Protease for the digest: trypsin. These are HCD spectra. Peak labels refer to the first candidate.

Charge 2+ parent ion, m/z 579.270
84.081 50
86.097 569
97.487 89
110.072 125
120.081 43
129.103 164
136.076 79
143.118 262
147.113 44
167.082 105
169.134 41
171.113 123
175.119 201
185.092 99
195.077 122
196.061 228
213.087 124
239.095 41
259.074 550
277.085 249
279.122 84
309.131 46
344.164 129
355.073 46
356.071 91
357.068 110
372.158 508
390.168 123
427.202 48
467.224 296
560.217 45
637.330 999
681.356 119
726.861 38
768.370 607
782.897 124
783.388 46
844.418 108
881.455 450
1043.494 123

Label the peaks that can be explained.
86.10 immonium L/I, 136.08 immonium Y, 143.12 int(GI-CO), 171.11 int(GI), 175.12 y1, 213.09 b2-CH4SO, 259.07 b2-H2O, 277.09 b2, 372.16 b3-H2O, 390.17 b3, 467.22 y3, 560.22 b5-H2O, 637.33 y5, 768.37 y6, 881.46 y7

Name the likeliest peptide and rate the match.
EM(+15.99)LMGIYER 99%

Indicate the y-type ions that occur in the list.
y1, y3, y5, y6 and y7.